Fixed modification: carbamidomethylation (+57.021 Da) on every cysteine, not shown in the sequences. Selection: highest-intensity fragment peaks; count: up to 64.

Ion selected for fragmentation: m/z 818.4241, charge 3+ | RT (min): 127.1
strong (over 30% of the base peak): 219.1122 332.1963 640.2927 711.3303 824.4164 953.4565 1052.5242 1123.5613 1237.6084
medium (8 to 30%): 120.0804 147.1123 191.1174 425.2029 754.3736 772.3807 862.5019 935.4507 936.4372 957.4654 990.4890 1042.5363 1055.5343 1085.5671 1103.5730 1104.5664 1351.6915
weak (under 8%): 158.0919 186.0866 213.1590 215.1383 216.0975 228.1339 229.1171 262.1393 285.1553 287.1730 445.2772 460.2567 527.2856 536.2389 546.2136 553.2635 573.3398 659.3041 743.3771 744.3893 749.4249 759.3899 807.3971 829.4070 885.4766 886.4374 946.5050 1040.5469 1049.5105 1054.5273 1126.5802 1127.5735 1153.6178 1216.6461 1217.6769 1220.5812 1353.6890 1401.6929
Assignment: AFLLGAGGSTDLINAVELASQYDK
Reliability: confident, 99%
Molecular formula: C109H173N27O37
Theoretical neutral mass: 2452.2486 Da
Precursor error: +0.8 ppm
Explained intensity: 74%
Cleavages seen: 17 of 23
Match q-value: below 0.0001
Precursor neutral mass: 2452.250 Da
Order taken from the database: A1-F2, G5-A6, G7-D11
Labelled peaks: y1 147.11; y2 262.14; y3 425.20; y4 553.26; y5 640.29; y6 711.33; y7 824.42; y8 953.46; y9 1052.52; y10 1123.56; y11 1237.61; b2 219.11; b3 332.20; b4 445.28; b6 573.34; b11 990.49; b12 1103.57; b13 1216.65; y4-NH3 536.24; y8-H2O 935.45; y8-NH3 936.44; y11-NH3 1220.58; b12-H2O 1085.57; a2 191.12; internal-NA-CO 158.09; internal-NA 186.09; internal-SQ 216.10; internal-IN 228.13; internal-DL 229.12; internal-NAV 285.16; immonium F 120.08

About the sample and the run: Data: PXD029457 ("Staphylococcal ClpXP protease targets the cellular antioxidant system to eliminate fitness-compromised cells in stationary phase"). The origin of the sample is Staphylococcus aureus. Protein cleavage by trypsin. Spectra were acquired on Orbitrap Fusion Lumos.